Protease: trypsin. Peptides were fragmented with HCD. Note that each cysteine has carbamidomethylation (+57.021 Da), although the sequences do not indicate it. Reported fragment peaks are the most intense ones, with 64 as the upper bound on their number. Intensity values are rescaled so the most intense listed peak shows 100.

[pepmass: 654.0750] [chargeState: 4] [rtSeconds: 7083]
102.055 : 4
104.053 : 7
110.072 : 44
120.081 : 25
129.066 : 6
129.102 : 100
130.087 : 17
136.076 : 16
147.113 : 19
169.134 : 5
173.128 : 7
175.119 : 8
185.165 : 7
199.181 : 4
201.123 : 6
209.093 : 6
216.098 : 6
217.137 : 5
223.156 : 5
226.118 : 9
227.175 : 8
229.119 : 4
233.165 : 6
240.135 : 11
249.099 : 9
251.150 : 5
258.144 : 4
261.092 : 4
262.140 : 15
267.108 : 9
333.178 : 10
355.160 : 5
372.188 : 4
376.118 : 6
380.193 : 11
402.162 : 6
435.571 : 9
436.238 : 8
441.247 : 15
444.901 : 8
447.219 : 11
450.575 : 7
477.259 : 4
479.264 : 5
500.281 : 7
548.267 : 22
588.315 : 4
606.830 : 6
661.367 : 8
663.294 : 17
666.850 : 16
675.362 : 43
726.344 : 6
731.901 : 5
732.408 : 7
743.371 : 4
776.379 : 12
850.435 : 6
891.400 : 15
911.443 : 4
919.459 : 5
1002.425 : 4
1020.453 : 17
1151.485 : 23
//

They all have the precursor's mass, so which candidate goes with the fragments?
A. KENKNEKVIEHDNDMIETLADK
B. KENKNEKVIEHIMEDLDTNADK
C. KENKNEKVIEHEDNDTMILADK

Answer B: KENKNEKVIEHIMEDLDTNADK. Looking at matched b and y ions, we get 11 for A, 20 for B and 11 for C.

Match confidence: almost certain
Marked peaks:
| m/z | ion |
|---|---|
| 147.11 | y1 |
| 262.14 | y2 |
| 333.18 | y3 |
| 447.22 | y4 |
| 548.27 | y5 |
| 663.29 | y6 |
| 776.38 | y7 |
| 891.40 | y8 |
| 1020.45 | y9 |
| 1151.49 | y10 |
| 258.14 | b2 |
| 372.19 | b3 |
| 500.28 | b4 |
| 743.37 | b6 |
| 436.24 | b7++ |
| 606.83 | b10++ |
| 675.36 | b11++ |
| 450.58 | b11+++ |
| 731.90 | b12++ |
| 919.46 | b15++ |
| 129.10 | y1-H2O |
| 130.09 | y1-NH3 |
| 1002.43 | y9-H2O |
| 240.14 | b2-H2O |
| 355.16 | b3-NH3 |
| 726.34 | b6-NH3 |
| 477.26 | b8-NH3++ |
| 666.85 | b11-NH3++ |
| 201.12 | int(DL-CO) |
| 216.10 | int(TN) |
| 223.16 | int(HI-CO) |
| 229.12 | int(DL) |
| 249.10 | int(EH-H2O) |
| 251.15 | int(HI) |
| 261.09 | int(ME) |
| 267.11 | int(EH) |
| 376.12 | int(MED) |
| 380.19 | int(IEH) |
| 402.16 | int(DTNA) |
| 479.26 | int(VIEH) |
| 102.06 | immonium E |
| 104.05 | immonium M |
| 110.07 | immonium H |
| 732.41 | b12++ isotope |